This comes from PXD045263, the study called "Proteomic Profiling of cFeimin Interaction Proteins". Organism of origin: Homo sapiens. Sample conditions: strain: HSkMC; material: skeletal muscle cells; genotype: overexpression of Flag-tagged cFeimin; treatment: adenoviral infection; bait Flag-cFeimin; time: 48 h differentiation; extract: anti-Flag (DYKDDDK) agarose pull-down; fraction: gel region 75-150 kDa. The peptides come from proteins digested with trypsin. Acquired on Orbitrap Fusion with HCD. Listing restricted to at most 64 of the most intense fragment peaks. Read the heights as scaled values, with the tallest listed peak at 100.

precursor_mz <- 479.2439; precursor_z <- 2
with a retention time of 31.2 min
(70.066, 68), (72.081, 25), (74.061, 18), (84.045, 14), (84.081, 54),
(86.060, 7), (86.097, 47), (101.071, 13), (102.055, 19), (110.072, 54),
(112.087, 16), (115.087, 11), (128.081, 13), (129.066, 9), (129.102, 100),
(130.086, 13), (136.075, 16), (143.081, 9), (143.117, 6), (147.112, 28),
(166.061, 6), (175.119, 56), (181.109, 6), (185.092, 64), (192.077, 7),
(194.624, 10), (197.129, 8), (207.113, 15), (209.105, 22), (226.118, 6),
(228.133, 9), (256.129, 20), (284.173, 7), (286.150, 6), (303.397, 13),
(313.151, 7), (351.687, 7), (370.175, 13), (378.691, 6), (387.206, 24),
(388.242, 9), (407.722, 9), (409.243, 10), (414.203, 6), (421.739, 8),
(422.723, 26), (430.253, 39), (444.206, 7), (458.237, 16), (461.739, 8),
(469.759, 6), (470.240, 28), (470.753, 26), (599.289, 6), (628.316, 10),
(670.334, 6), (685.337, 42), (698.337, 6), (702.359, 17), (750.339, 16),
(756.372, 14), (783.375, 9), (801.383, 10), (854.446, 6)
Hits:
  (+42.01)-AAAGGAEGRR, probability 0.99
Modifications: acetylation on the N-terminus
Formula: C37H64N16O14
Error: -5.8 ppm
Explained intensity: 35%
From protein: E3 ubiquitin-protein ligase ZNF598 (ZNF598, Q86UK7)
Organism: Homo sapiens
Measured neutral mass: 956.473 Da
Residues whose order the peaks leave open: A6-E7, G8-R9
What each peak is: 84.045: immonium E-H2O, 86.060: a1, 102.055: immonium E, 112.087: immonium R-NH3, 175.119: y1, 185.092: b2, 228.133: a3, 256.129: b3, 286.150: y5-NH3²⁺, 313.151: b4, 351.687: y7²⁺, 370.175: b5, 378.691: y8-NH3²⁺, 387.206: y8²⁺, 388.242: y3, 422.723: y9²⁺, 470.240: parent-H2O²⁺, 628.316: y6-NH3, 685.337: y7-NH3, 702.359: y7, 756.372: y8-NH3, 783.375: b9